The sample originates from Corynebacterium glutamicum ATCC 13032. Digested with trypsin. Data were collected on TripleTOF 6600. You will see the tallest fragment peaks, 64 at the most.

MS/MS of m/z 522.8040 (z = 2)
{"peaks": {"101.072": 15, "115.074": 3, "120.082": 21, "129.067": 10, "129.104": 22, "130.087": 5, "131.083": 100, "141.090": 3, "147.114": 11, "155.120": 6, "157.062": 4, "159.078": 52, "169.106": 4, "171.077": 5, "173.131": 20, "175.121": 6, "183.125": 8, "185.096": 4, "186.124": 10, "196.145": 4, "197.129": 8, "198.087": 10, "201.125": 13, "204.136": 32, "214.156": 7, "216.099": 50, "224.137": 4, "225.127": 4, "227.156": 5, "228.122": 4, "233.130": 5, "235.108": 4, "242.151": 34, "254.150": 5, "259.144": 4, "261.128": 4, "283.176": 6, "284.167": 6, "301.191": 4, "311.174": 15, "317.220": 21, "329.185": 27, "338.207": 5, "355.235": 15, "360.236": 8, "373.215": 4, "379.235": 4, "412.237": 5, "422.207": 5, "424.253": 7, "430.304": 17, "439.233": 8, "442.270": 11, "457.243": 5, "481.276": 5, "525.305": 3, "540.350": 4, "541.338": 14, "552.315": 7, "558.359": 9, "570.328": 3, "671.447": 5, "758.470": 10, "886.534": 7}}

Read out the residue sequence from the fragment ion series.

Since the precursor at m/z 522.8040 has charge 2+, its neutral mass is 1043.593 Da.

Reading the y ions from the C-terminus, with water plus a proton (19.018) as the start:
y1 147.114: +128.096 = K
y2 204.136: +57.022 = G
y3 317.220: +113.084 = L/I
y4 430.304: +113.084 = L/I
y5 558.359: +128.055 = Q
y6 671.447: +113.088 = L/I
y7 758.470: +87.023 = S
y(n) 886.534: +128.064 = tentatively Q, or A + G, order unknown
Gap between the last y ion and the whole peptide (MH+): 158.07 = tentatively A + S, or G + T, order unknown

Reading from the N-terminal end, the b series starts at a proton (1.007):
b2 159.078: +158.071 = tentatively A + S, or G + T, order unknown
b3 216.099: +57.021 = G

b 216.099 plus y 758.470 differs from the neutral mass plus two protons by 71.04 = A

So far the sequence reads <158.071>GASLQLLGK, with masses in place of the unread parts. Any L could be I.

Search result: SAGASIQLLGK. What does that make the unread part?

The gap of 158.071 is SA, calculated 158.069.
Whole peptide: calculated 1043.598 Da, measured 1043.593.

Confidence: 99%
Peaks accounted for: 147.11 y1, 204.14 y2, 317.22 y3, 430.30 y4, 558.36 y5, 671.45 y6, 758.47 y7, 886.53 y9, 159.08 b2, 216.10 b3, 129.10 y1-H2O, 130.09 y1-NH3, 186.12 y2-H2O, 541.34 y5-NH3, 198.09 b3-H2O, 131.08 a2, 129.07 internal-AG, 173.13 internal-SI-CO, 201.13 internal-SI, 214.16 internal-IQ-CO, 242.15 internal-IQ, 311.17 internal-SIQ-H2O, 329.19 internal-SIQ, 355.24 internal-IQL, 442.27 internal-SIQL, 101.07 imm Q